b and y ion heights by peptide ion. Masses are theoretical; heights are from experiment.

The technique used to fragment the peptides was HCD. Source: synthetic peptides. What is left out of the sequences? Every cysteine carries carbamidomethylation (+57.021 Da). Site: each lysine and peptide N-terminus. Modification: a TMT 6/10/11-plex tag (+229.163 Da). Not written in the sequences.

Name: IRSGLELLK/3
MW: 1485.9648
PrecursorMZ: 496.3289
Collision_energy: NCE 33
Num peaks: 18
245.184 4 y2²⁺
250.181 8 b2²⁺
293.697 7 b3²⁺
301.726 3 y3²⁺
322.208 5 b4²⁺
343.254 3 b1
376.276 96 y1
378.750 7 b5²⁺
443.271 75 b6²⁺
489.360 100 y2
499.813 30 b7²⁺
556.355 17 b8²⁺
572.866 4 y8²⁺
602.444 52 y3
731.486 15 y4
885.536 12 b6
998.620 4 b7
1111.704 5 b8

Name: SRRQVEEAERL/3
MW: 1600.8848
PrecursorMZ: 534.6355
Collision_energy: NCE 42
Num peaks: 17
132.102 10 y1
237.155 10 b2²⁺
288.203 27 y2
315.206 17 b3²⁺
317.202 7 b1
379.235 10 b4²⁺
473.303 7 b2
488.283 30 y4
493.291 20 b6²⁺
557.812 40 b7²⁺
565.302 13 y9²⁺
593.331 13 b8²⁺
617.325 27 y5
657.852 100 b9²⁺
746.368 23 y6
845.436 13 y7
973.495 13 y8

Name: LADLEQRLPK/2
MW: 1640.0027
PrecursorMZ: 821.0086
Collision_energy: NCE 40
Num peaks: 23
343.254 40 b1
376.276 60 y1
414.291 17 b2
435.790 17 y5²⁺
473.328 100 y2
500.311 2 y6²⁺
528.306 24 b7²⁺
529.318 84 b3
556.853 39 y7²⁺
584.848 2 b8²⁺
586.413 20 y3
633.374 2 b9²⁺
642.402 33 b4
649.885 4 y9²⁺
771.445 33 b5
870.572 26 y5
899.504 14 b6
999.615 6 y6
1055.605 17 b7
1112.699 46 y7
1168.689 4 b8
1227.726 10 y8
1298.763 23 y9